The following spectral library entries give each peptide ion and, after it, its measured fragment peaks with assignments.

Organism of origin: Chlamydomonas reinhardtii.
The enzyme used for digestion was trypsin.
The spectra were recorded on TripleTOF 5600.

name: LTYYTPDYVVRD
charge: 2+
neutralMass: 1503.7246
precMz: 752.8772
masses: [863.43, 863.41, 136.07, 651.35, 136.08, 360.19, 651.36, 1127.56, 964.49, 265.11, 651.33, 863.40, 863.46, 1127.55, 651.37, 964.45, 1290.59, 1290.60, 197.13, 215.13, 299.14, 360.20, 376.15, 864.43, 964.47, 1127.52, 1127.57, 863.39, 237.13, 247.11, 299.13, 360.18, 428.19, 488.29, 511.23, 864.46, 964.50, 1127.53, 1127.54, 197.12, 237.12, 237.12, 265.10, 299.15, 327.13, 360.21, 378.20, 576.28, 651.38, 651.39, 730.39, 748.38, 748.41, 766.36, 863.49, 964.53, 1127.51, 1127.61, 1291.64, 854.45, 120.08, 136.09, 147.07, 183.15]
heights: [100.0, 91.9, 69.9, 69.9, 56.1, 56.1, 56.1, 56.1, 49.1, 42.2, 42.2, 42.2, 42.2, 42.2, 34.7, 34.7, 34.7, 34.7, 27.7, 27.7, 27.7, 27.7, 27.7, 27.7, 27.7, 27.7, 27.7, 21.4, 20.8, 20.8, 20.8, 20.8, 20.8, 20.8, 20.8, 20.8, 20.8, 20.8, 20.8, 13.9, 13.9, 13.9, 13.9, 13.9, 13.9, 13.9, 13.9, 13.9, 13.9, 13.9, 13.9, 13.9, 13.9, 13.9, 13.9, 13.9, 13.9, 13.9, 13.9, 7.5, 6.9, 6.9, 6.9, 6.9]
assignment: ["y7", null, null, "y5", "Imm-Y", "b3-H2O", null, null, null, null, null, null, null, null, null, null, null, "y10", "b2-H2O", "b2", null, null, "int PDY", null, "y8", null, null, null, null, null, null, null, null, null, null, null, null, null, "y9", null, null, null, null, null, null, null, "b3", null, null, null, null, null, null, "y6", null, null, null, null, null, null, null, null, null, null]
Confidence: 99%

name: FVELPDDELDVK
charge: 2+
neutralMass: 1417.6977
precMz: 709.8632
masses: [219.15, 219.14, 930.46, 247.14, 930.43, 376.19, 120.08, 930.41, 930.42, 1172.60, 685.26, 685.28, 931.47, 930.49, 120.07, 1172.56, 328.11, 376.20, 457.16, 685.25, 685.27, 1043.55, 1172.57, 219.16, 246.18, 328.11, 328.12, 361.21, 457.15, 1043.56, 1172.54, 215.14, 1043.53, 229.12, 376.17, 376.21, 457.17, 465.73, 474.28, 603.34, 603.35, 603.35, 685.23, 685.30, 718.37, 784.35, 1172.63, 1172.65, 121.08, 248.15, 315.20, 348.19, 358.17, 377.19, 441.20, 457.14, 465.72, 473.20, 474.30, 489.27, 542.23, 570.24, 572.18, 603.33]
heights: [100.0, 89.5, 76.3, 75.5, 69.5, 55.3, 42.3, 39.6, 39.6, 32.6, 29.4, 29.4, 29.4, 27.0, 26.1, 22.9, 19.7, 19.7, 19.7, 19.7, 19.7, 19.7, 19.7, 16.7, 16.2, 16.2, 16.2, 16.2, 16.2, 16.2, 16.2, 12.9, 12.9, 9.7, 9.7, 9.7, 9.7, 9.7, 9.7, 9.7, 9.7, 9.7, 9.7, 9.7, 9.7, 9.7, 9.7, 9.7, 6.5, 6.5, 6.5, 6.5, 6.5, 6.5, 6.5, 6.5, 6.5, 6.5, 6.5, 6.5, 6.5, 6.5, 6.5, 6.5]
assignment: ["a2", null, null, "b2", "y8", "b3", null, null, null, null, "int PDDELD", null, null, null, null, null, null, null, null, null, null, null, "y10", null, null, "int PDD", null, "y3", "int PDDE", null, null, null, "y9", null, null, null, null, null, "y4", null, null, null, null, null, "y6", null, null, null, null, null, null, "a3", "b3-H2O", null, null, null, "y8²⁺", null, null, "b4", null, null, null, "y5"]
Confidence: 99%

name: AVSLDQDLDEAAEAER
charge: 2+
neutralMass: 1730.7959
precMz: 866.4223
masses: [775.37, 141.09, 143.12, 171.11, 175.12, 294.14, 359.11, 375.20, 408.20, 429.21, 486.26, 539.36, 575.28, 575.30, 646.32, 704.39, 756.37, 775.39, 821.38, 826.40, 872.41, 890.36, 890.39, 890.42, 890.94, 942.47, 1003.48, 1003.53, 1118.58, 1119.52, 1246.60, 1247.61, 1361.61, 1561.74]
heights: [100.0, 50.0, 50.0, 50.0, 50.0, 50.0, 50.0, 50.0, 50.0, 50.0, 50.0, 50.0, 50.0, 50.0, 50.0, 50.0, 50.0, 50.0, 50.0, 50.0, 50.0, 50.0, 50.0, 50.0, 50.0, 50.0, 50.0, 50.0, 50.0, 50.0, 50.0, 50.0, 50.0, 50.0]
assignment: ["y7", null, "a2", null, "y1", null, null, "y3", null, null, "b5", null, "y5", null, "y6", null, null, null, null, null, null, null, "y8", null, null, null, "y9", null, null, null, null, null, "y12", "y14"]
Confidence: 99%

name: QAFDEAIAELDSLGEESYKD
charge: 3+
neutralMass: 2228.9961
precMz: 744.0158
masses: [827.35, 827.33, 262.14, 129.10, 316.11, 262.14, 662.27, 129.10, 827.38, 1142.51, 245.07, 445.17, 645.26, 775.37, 975.44, 262.15, 298.13, 512.23, 548.20, 644.26, 662.29, 775.34, 1027.47, 1027.49, 1142.53, 102.05, 229.12, 262.15, 292.17, 463.19, 940.46, 975.46, 975.48, 976.46, 1027.45, 1027.48, 1124.48, 201.09, 298.14, 425.20, 444.20, 463.18, 641.27, 644.27, 645.27, 647.32, 757.36, 758.31, 770.33, 775.33, 828.40, 846.40, 846.41, 1027.46, 1142.48, 1272.58, 102.06, 136.07, 187.06, 241.09, 245.11, 298.14, 314.17, 316.13]
heights: [100.0, 90.5, 66.7, 57.1, 57.1, 52.4, 47.6, 42.8, 38.1, 38.1, 33.3, 33.3, 33.3, 33.3, 33.3, 28.6, 28.6, 28.6, 28.6, 28.6, 28.6, 28.6, 28.6, 28.6, 28.6, 23.8, 23.8, 23.8, 23.8, 23.8, 23.8, 23.8, 23.8, 23.8, 23.8, 23.8, 23.8, 19.0, 19.0, 19.0, 19.0, 19.0, 19.0, 19.0, 19.0, 19.0, 19.0, 19.0, 19.0, 19.0, 19.0, 19.0, 19.0, 19.0, 19.0, 19.0, 14.3, 14.3, 14.3, 14.3, 14.3, 14.3, 14.3, 14.3]
assignment: ["y7", null, null, null, "int DEA", "y2", "b6", null, null, null, null, "b4-NH3", "b6-NH3", "b7", "b9", null, null, "y4", null, null, null, null, null, null, null, null, null, null, null, null, null, null, null, null, null, null, "y10-H2O", null, null, "y3", null, "int AFDE", "y5", "b6-H2O", null, null, "b7-H2O", null, "y6", null, "b8-H2O", "b8", null, "y9", "y10", "b12-H2O", null, "Imm-Y", null, null, "y2-NH3", null, "int EAI", null]
Confidence: 99%

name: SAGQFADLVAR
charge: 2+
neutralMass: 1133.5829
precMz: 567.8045
masses: [644.37, 791.43, 644.38, 458.31, 791.44, 791.46, 131.08, 152.06, 159.07, 159.08, 169.06, 175.12, 201.12, 233.12, 246.15, 272.18, 288.13, 451.25, 458.29, 458.30, 515.76, 573.32, 573.33, 573.34, 644.35, 644.40, 791.41, 791.47, 976.47, 976.50]
heights: [100.0, 100.0, 75.0, 50.0, 50.0, 50.0, 25.0, 25.0, 25.0, 25.0, 25.0, 25.0, 25.0, 25.0, 25.0, 25.0, 25.0, 25.0, 25.0, 25.0, 25.0, 25.0, 25.0, 25.0, 25.0, 25.0, 25.0, 25.0, 25.0, 25.0]
assignment: ["y6", null, null, "y4", "y7", null, "a2", null, null, "b2", null, "y1", null, null, "y2", null, null, "y8-H2O²⁺", null, null, null, null, null, "y5", null, null, null, null, null, null]
Confidence: 99%